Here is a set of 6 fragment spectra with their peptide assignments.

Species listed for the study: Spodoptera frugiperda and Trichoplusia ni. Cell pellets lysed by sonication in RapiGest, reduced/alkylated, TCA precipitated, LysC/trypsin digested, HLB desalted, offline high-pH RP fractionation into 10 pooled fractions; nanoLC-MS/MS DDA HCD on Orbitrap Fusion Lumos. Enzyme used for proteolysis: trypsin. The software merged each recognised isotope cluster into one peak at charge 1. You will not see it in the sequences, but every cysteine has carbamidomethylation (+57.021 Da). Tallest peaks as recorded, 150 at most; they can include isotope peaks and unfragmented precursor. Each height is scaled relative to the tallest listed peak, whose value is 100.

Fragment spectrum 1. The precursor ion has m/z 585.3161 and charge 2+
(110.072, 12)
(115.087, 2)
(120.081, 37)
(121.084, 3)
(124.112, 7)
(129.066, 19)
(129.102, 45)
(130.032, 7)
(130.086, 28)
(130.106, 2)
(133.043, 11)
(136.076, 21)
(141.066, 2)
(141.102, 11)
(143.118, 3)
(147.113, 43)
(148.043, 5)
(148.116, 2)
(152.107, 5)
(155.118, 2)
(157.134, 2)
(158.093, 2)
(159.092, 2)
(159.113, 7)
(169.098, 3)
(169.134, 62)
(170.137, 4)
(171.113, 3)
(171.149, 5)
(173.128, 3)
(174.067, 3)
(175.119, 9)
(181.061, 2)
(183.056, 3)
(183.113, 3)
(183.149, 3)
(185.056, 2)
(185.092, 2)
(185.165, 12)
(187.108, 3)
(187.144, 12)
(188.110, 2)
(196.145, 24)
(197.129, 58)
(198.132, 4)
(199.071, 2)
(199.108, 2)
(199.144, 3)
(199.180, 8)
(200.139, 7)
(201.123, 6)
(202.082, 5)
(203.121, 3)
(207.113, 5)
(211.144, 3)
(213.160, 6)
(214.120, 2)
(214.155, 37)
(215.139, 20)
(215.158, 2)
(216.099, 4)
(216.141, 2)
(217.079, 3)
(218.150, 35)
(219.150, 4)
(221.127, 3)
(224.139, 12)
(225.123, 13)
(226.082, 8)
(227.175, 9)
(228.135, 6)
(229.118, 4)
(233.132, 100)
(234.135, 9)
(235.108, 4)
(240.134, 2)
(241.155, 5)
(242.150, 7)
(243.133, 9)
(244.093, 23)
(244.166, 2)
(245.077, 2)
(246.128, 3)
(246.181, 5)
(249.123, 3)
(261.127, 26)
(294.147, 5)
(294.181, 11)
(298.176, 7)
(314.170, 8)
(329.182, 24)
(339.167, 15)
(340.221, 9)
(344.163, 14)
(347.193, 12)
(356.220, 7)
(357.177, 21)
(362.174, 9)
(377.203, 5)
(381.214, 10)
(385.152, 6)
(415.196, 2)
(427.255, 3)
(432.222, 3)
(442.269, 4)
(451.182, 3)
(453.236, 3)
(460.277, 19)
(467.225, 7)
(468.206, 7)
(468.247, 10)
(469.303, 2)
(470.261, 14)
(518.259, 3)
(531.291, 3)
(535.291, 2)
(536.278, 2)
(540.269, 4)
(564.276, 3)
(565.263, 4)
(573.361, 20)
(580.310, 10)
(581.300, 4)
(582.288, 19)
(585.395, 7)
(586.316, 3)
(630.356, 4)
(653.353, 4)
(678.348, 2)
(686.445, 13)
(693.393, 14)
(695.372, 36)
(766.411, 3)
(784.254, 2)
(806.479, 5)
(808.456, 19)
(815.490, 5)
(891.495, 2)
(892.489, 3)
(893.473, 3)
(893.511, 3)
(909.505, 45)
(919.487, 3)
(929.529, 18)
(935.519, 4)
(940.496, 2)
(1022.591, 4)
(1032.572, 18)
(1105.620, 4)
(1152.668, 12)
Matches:
1. M[+15.9949]ITILNSSFK - high, 99%
Calculated mass: 1168.6162 Da | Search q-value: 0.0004 | Species: Spodoptera frugiperda | Residues the ladder does not order: none
Explained peaks: immonium F at 120.081, immonium F 13C at 121.084, y1-H2O at 129.102, y1-NH3 at 130.086, y1-H2O 13C at 130.106, y1 at 147.113, y1 13C at 148.116, b2-CH4SO at 197.129, b2-CH4SO 13C at 198.132, a2 at 233.132, a2 13C at 234.135, b2 at 261.127, y2 at 294.181, b3-CH4SO at 298.176, b3-H2O at 344.163, b3 at 362.174, y3 at 381.214, internal-TILN at 442.269, y4 at 468.247, y5-H2O at 564.276, y5-NH3 at 565.263, y5 at 582.288, y6-NH3 at 678.348, y6 at 695.372, y7 at 808.456, y8-H2O at 891.495, y8 at 909.505, y9 at 1022.591

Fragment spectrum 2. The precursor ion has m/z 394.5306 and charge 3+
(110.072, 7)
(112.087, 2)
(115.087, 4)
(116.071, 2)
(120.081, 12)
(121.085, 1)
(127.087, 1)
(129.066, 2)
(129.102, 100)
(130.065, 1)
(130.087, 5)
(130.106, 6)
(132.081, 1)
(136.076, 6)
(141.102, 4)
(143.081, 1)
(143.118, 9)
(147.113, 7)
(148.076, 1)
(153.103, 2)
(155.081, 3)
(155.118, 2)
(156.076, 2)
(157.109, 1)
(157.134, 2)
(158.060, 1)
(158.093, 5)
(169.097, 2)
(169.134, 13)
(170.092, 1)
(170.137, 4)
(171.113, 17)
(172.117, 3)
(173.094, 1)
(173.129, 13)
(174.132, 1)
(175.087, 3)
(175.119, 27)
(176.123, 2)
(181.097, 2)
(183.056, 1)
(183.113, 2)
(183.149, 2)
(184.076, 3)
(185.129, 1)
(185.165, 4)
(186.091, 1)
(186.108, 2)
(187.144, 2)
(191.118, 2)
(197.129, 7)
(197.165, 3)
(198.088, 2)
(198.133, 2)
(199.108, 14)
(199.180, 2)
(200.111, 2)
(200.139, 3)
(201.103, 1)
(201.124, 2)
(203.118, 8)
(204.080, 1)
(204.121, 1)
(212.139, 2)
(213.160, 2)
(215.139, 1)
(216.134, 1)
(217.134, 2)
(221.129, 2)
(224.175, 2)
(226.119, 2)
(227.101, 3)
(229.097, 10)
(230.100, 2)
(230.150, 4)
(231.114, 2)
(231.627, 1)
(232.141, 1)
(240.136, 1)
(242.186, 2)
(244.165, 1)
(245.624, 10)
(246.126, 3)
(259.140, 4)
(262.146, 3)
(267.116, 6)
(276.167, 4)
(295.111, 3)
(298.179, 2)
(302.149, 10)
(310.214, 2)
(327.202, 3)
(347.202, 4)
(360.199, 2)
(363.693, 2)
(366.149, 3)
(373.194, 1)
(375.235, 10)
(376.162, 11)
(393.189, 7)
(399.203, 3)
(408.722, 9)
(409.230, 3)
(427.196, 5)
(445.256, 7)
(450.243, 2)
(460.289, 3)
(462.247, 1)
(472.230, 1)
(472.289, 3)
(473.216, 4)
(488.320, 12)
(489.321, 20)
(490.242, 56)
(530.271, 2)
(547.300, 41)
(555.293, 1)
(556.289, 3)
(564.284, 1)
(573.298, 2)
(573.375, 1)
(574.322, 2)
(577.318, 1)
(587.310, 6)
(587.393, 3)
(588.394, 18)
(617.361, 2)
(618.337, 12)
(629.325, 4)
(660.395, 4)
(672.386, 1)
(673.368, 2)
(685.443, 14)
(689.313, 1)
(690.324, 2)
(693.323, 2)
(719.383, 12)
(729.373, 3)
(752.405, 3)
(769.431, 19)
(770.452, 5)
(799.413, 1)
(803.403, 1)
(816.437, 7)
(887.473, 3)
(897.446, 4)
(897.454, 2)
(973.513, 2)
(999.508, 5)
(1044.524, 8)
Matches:
1. M[+15.9949]FAPTKPW[+31.9898]R - fairly high, 90%
Calculated mass: 1180.5699 Da | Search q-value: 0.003 | Residues the ladder does not order: M1-F2, P7-W8
Explained peaks: immonium R-NH3 at 112.087, immonium F at 120.081, immonium F 13C at 121.085, y1-H2O at 157.109, y1-NH3 at 158.093, y1 at 175.119, y1 13C at 176.123, b2-CH4SO at 231.114, y3++ at 245.624, y3++ 13C at 246.126, a2 at 267.116, b2 at 295.111, b3-CH4SO at 302.149, internal-PTK at 327.202, y5++ at 360.199, b3 at 366.149, y2-NH3 at 376.162, b4-CH4SO at 399.203, y6++ at 408.722, y3-H2O at 472.230, y3-NH3 at 473.216, y3 at 490.242, y4 at 618.337, y5 at 719.383, y6-NH3 at 799.413, y6 at 816.437, y7 at 887.473

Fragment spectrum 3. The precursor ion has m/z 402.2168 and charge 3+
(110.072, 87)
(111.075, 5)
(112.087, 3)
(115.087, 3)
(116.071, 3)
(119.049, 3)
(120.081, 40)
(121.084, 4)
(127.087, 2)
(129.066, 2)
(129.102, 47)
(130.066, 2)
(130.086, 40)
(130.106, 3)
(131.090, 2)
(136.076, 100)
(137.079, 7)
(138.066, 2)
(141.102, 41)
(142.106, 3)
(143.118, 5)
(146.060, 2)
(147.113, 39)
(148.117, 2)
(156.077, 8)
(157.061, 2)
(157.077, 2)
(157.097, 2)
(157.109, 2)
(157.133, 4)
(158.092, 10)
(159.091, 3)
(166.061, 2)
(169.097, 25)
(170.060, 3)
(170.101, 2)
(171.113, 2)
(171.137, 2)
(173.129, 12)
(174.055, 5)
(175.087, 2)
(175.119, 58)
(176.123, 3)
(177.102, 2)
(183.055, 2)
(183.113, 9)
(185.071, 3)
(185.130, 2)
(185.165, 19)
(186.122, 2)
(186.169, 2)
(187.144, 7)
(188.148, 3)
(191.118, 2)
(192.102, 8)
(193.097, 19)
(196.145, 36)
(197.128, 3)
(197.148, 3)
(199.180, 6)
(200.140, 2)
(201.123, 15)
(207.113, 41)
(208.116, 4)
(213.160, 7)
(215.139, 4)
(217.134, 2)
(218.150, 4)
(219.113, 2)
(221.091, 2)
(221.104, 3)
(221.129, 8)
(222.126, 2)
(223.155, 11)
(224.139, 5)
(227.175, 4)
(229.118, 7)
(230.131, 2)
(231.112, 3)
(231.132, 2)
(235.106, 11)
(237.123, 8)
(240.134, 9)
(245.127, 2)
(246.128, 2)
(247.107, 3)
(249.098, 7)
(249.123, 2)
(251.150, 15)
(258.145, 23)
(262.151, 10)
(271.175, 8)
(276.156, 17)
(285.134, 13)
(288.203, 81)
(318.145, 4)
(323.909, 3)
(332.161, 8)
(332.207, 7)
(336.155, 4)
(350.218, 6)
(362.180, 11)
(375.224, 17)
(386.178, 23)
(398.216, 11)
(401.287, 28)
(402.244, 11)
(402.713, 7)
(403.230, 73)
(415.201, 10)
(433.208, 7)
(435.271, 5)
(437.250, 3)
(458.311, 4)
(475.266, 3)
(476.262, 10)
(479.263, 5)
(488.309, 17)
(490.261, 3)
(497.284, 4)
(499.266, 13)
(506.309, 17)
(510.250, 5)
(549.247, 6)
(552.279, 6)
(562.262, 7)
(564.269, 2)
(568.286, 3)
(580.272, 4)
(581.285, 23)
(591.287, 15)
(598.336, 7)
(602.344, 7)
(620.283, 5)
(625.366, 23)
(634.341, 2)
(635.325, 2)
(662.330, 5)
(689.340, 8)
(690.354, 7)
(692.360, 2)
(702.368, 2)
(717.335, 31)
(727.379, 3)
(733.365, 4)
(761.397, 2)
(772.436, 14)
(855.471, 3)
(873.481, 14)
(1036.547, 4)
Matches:
1. PAYTFHIVEK - fairly high, 90%
2. PAYTFHVIEK - very low, 10%
More than one sequence is compatible with the scan.
Calculated mass: 1203.6288 Da | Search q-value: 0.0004 | Residues the ladder does not order: P1-A2
Explained peaks, assuming the first: immonium H at 110.072, immonium H 13C at 111.075, immonium F at 120.081, immonium F 13C at 121.084, y1-H2O at 129.102, y2-NH3++ at 130.066, y1-NH3 at 130.086, y1-H2O 13C at 130.106, y1-NH3 13C at 131.090, immonium Y at 136.076, immonium Y 13C at 137.079, a2 at 141.102, a2 13C at 142.106, y1 at 147.113, y1 13C at 148.117, b2 at 169.097, b2 13C at 170.101, internal-IV-CO at 185.165, internal-IV-CO 13C at 186.169, internal-VE-CO at 201.123, internal-AY-CO at 207.113, internal-AY-CO 13C at 208.116, internal-IV at 213.160, internal-TF-CO at 221.129, internal-HI-CO at 223.155, internal-VE at 229.118, internal-TF-H2O at 231.112, internal-AY at 235.106, internal-TF at 249.123, internal-HI at 251.150, y2-H2O at 258.145, y2 at 276.156, internal-FH at 285.134, internal-AYT-H2O at 318.145, b3 at 332.161, internal-AYT at 336.155, internal-HIV at 350.218, y3 at 375.224, internal-FHI at 398.216, b4-H2O at 415.201, b4 at 433.208, y7++ at 437.250, internal-HIVE at 479.263, y4 at 488.309, internal-FHIV at 497.284, internal-TFHI at 499.266, internal-YTFH at 549.247, a5 at 552.279, b5-H2O at 562.262, b5 at 580.272, y5 at 625.366, a6 at 689.340, b6 at 717.335, y6 at 772.436, y7-H2O at 855.471, y7 at 873.481, y8 at 1036.547

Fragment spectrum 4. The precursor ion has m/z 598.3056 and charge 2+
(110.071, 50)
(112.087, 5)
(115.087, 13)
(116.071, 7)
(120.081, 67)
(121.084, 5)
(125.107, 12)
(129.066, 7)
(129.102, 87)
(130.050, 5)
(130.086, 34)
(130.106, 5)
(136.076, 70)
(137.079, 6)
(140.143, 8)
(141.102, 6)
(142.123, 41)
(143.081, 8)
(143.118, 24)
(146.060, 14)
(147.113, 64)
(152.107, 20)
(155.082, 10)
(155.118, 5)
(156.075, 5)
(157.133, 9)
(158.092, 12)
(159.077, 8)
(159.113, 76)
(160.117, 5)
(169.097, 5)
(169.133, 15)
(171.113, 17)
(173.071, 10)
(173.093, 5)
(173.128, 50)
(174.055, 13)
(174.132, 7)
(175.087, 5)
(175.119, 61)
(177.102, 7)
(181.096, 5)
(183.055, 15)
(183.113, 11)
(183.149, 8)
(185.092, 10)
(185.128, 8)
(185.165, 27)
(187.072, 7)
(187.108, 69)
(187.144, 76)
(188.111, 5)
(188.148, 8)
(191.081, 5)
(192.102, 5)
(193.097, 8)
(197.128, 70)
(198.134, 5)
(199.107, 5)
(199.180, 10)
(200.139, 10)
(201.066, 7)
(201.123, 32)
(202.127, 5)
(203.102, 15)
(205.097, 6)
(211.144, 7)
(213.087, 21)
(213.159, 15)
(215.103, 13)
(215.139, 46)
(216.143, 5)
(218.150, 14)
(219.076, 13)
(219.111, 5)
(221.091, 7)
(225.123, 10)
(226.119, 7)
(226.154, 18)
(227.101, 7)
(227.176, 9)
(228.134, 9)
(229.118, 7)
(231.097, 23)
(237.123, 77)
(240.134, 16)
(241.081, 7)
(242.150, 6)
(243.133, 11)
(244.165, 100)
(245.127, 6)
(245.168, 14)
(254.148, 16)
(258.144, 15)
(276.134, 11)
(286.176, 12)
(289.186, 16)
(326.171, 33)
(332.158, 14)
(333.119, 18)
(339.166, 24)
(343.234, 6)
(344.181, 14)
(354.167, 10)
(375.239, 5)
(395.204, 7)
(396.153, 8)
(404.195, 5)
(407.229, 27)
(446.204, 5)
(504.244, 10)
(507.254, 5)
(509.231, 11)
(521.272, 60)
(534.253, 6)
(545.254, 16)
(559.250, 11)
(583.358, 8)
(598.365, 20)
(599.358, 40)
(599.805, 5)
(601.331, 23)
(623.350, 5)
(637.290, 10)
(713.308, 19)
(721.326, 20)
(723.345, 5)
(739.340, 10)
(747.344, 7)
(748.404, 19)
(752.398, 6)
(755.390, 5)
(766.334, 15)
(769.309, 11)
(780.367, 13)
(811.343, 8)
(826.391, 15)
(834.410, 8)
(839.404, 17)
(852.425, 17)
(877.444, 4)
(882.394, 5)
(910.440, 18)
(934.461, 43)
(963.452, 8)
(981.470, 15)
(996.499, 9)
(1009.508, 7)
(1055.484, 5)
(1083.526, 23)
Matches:
1. LTELW[+31.9898]NYPK - fairly high, 90%
Calculated mass: 1194.5921 Da | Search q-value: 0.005 | Residues the ladder does not order: L1-T2
Explained peaks: y1-H2O at 129.102, y1-NH3 at 130.086, y1-H2O 13C at 130.106, immonium Y at 136.076, immonium Y 13C at 137.079, y1 at 147.113, a2 at 187.144, a2 13C at 188.148, b2-H2O at 197.128, b2-H2O 13C at 198.134, b2 at 215.139, b2 13C at 216.143, y2-H2O at 226.154, y2 at 244.165, y2 13C at 245.168, b3-H2O at 326.171, b3 at 344.181, y3 at 407.229, internal-LW[+31.9898]N at 446.204, y4-NH3 at 504.244, y4 at 521.272, y5 at 739.340, y6 at 852.425, y7-H2O at 963.452, y7 at 981.470

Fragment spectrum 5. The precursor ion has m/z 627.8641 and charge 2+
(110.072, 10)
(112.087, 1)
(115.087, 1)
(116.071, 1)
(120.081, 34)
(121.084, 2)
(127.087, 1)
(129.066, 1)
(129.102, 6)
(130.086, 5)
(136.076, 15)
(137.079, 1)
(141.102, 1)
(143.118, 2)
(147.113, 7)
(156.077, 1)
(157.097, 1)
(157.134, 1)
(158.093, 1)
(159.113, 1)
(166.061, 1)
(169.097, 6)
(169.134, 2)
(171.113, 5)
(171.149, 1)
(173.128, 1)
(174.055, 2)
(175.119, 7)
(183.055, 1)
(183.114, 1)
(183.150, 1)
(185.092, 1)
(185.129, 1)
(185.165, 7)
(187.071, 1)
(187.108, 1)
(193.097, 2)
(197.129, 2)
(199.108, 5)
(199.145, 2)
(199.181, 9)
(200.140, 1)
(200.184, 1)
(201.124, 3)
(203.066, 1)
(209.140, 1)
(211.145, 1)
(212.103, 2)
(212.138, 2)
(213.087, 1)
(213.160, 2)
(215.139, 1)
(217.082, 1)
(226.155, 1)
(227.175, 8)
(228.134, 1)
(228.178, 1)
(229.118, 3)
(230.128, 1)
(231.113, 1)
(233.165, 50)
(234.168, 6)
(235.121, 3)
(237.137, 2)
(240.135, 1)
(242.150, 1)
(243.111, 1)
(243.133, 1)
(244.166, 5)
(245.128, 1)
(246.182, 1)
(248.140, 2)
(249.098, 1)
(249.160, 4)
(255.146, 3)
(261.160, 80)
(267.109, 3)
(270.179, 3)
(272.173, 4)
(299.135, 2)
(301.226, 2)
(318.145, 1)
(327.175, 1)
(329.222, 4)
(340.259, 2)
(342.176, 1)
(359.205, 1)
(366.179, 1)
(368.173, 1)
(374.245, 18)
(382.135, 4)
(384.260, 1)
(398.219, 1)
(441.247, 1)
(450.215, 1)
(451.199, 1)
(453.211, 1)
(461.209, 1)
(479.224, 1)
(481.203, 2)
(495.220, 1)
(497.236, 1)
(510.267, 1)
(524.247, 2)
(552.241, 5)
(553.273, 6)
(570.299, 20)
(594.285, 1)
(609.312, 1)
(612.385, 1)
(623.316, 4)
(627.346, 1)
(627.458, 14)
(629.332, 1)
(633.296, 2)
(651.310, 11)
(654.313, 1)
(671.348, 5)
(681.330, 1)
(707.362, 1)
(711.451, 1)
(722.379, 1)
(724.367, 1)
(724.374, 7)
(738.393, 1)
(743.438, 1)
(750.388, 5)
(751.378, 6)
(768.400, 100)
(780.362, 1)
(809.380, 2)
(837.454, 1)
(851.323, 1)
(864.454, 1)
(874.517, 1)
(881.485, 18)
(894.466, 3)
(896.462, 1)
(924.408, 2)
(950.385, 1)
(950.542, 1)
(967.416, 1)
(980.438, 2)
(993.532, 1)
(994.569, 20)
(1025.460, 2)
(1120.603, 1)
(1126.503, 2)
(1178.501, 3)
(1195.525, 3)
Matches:
1. FIILPTPNSPR - high, 99%
Calculated mass: 1253.7132 Da | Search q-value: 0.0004 | Residues the ladder does not order: F1-I2, P7-N8
Explained peaks: immonium R-NH3 at 112.087, immonium F at 120.081, immonium F 13C at 121.084, internal-SP-CO at 157.097, y1-NH3 at 158.093, internal-PT-CO at 171.113, y1 at 175.119, internal-LP-CO at 183.150, internal-SP at 185.092, internal-PT at 199.108, internal-II-CO at 199.181, internal-II-CO 13C at 200.184, internal-LP at 211.145, internal-PN at 212.103, internal-II at 227.175, internal-II 13C at 228.178, a2 at 233.165, a2 13C at 234.168, y2-NH3 at 255.146, b2 at 261.160, y2 at 272.173, internal-PNS at 299.135, y6-H2O++ at 327.175, internal-IIL at 340.259, y3-NH3 at 342.176, y3 at 359.205, b3 at 374.245, y8++ at 441.247, internal-PTPNS at 497.236, y5-NH3 at 553.273, y5 at 570.299, internal-PTPNSP at 594.285, y6 at 671.348, y7-H2O at 750.388, y7-NH3 at 751.378, y7 at 768.400, y8-NH3 at 864.454, y8 at 881.485, y9 at 994.569

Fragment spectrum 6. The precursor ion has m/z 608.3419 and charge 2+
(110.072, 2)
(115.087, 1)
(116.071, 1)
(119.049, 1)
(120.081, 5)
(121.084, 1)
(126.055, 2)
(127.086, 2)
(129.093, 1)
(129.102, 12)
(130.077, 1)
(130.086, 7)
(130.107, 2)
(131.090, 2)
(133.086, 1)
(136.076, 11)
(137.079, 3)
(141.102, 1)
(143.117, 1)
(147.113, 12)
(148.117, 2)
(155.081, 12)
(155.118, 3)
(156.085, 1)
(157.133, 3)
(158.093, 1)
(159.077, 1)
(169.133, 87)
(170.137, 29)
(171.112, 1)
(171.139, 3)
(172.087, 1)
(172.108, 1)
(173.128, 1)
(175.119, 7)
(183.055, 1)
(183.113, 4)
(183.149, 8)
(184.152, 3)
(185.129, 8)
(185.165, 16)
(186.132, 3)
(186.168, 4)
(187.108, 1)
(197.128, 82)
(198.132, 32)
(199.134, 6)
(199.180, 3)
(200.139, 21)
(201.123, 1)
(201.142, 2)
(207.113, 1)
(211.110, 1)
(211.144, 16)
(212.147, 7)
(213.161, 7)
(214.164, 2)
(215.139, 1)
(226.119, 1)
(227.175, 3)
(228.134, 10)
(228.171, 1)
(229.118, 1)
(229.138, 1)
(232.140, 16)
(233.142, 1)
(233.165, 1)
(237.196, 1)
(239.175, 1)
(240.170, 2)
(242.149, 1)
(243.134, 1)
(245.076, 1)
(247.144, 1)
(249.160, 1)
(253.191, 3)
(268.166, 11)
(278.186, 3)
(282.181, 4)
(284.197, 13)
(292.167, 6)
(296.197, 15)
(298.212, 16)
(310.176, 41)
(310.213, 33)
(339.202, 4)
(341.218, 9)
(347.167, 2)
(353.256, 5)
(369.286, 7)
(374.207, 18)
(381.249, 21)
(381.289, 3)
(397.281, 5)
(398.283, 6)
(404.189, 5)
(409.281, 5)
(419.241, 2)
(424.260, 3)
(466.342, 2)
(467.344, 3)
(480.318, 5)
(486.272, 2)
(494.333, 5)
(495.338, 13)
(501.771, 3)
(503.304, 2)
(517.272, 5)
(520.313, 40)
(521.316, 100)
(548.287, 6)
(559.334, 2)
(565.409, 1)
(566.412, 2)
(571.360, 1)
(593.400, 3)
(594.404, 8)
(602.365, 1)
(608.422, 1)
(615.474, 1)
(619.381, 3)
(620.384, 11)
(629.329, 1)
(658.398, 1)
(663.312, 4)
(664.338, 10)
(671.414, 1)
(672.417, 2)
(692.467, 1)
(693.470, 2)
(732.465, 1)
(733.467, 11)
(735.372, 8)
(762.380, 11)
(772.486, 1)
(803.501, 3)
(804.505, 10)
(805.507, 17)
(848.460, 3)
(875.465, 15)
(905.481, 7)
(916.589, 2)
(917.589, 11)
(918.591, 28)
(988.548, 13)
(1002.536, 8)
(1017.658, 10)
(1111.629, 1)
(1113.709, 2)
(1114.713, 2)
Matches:
1. NLLLVDEIMR - fairly high, 90%
Calculated mass: 1214.6693 Da | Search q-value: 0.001 | Residues the ladder does not order: N1-L2, I8-M9
Explained peaks: y1-NH3 at 158.093, y1 at 175.119, a2 at 200.139, a2 13C at 201.142, b2-NH3 at 211.110, b2 at 228.134, b2 13C at 229.138, b3 at 341.218, y3 at 419.241, y4 at 548.287, y5 at 663.312, y6 at 762.380, y7 at 875.465, y8 at 988.548